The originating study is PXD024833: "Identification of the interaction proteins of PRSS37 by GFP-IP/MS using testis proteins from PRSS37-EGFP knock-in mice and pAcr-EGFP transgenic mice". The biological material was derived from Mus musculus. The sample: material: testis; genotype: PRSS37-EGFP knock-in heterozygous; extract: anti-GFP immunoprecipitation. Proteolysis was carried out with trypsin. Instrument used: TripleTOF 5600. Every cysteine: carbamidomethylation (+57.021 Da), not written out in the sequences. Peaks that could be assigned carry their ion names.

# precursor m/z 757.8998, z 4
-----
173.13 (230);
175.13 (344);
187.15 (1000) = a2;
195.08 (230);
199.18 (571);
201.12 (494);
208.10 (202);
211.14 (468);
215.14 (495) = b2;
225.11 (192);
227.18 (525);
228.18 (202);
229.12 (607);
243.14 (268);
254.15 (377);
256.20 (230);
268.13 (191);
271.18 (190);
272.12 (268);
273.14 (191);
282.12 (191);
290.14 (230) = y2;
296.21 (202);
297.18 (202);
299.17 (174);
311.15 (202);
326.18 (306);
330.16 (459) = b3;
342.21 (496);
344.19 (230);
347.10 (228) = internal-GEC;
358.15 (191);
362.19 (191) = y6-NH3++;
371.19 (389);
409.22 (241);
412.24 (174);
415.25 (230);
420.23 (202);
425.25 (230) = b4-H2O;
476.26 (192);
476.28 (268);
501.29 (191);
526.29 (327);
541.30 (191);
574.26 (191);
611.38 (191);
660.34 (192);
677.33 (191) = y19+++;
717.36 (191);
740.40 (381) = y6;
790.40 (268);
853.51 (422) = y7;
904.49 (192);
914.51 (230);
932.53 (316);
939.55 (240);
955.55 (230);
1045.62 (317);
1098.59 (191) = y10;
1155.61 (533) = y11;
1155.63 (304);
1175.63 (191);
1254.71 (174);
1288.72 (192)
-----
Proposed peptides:
1. TIDILASLATSVDKGECVGGSTLSLLHDR, 90%
Molecular formula: C128H218N36O46S
Precursor error: +5.1 ppm
Matched intensity: 25%
Backbone bonds with an ion: 8 of 28
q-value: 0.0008
Observed mass: 3027.570 Da
Residues whose order the peaks leave open: T1-I2, I4-T10, S11-V18, G20-T22, S24-H27, D28-R29